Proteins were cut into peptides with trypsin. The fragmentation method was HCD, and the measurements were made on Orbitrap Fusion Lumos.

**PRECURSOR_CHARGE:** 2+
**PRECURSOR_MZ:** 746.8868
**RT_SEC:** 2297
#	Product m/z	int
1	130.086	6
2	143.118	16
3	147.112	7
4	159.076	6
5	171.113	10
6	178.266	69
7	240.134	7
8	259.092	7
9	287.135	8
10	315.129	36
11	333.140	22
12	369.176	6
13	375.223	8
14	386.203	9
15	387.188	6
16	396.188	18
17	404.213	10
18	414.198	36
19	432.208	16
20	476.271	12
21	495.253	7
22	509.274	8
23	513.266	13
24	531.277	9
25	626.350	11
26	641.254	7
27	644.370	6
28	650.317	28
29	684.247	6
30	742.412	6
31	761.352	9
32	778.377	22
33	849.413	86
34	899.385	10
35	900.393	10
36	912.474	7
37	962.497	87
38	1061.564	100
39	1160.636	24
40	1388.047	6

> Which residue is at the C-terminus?
Lysine [K].

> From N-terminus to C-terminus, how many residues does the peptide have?
Its length is 14 residues.

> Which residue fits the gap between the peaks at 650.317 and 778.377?
The difference is 128.060, which corresponds to glutamine (Q), residue mass 128.059.

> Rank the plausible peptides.
SSGTVVLAQC(pam)TVEK
Estimated confidence: 0.90

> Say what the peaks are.
147.112 y1 | 375.223 y3 | 476.271 y4 | 650.317 y5 | 778.377 y6 | 849.413 y7 | 962.497 y8 | 1061.564 y9 | 1160.636 y10 | 333.140 b4 | 432.208 b5 | 531.277 b6 | 130.086 y1-17 | 761.352 y6-17 | 315.129 b4-18 | 414.198 b5-18 | 513.266 b6-18 | 626.350 b7-18 | 404.213 a5 | 159.076 internal-GT

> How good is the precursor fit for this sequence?
-0.8 ppm, based on a calculated m/z of 746.8874.

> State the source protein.
Copine-6 (CPNE6, A0A2I3MXI4, Papio anubis), residues 333 to 346.

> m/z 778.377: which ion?
The peak at m/z 778.377 is assigned to y6, which represents the last 6 residues (QCTVEK), charge 1+.